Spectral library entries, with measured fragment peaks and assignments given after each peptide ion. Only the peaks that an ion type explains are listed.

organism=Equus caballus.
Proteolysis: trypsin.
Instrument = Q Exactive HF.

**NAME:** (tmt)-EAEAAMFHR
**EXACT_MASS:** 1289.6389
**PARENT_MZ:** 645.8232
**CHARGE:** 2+
Product m/z,intensity,label
110.071,57,imm(H)
112.087,4,imm(R-17)
120.081,14,imm(F)
157.108,4,y1-18
158.092,10,y1-17
175.119,67,y1
230.170,100,tag ion
257.139,3,int FH-28
272.124,3,int AEA
285.134,8,int FH
295.151,16,y2-17
312.177,8,y2
331.217,18,a1
359.212,28,b1
402.255,3,a2
416.175,3,int MFH
430.250,11,b2
442.219,7,y3-17
459.246,5,y3
531.297,4,a3
559.290,16,b3
573.260,3,y4-17
630.327,15,b4
636.823,6,p-18(2+)
637.311,8,p-17(2+)
661.322,4,y5
673.371,4,a5
701.366,55,b5
715.334,3,y6-17
732.360,17,y6
804.411,7,a6
832.406,51,b6
861.404,6,y7
915.417,3,y8-17
932.439,23,y8
951.476,9,a7
979.476,22,b7
Certainty: secure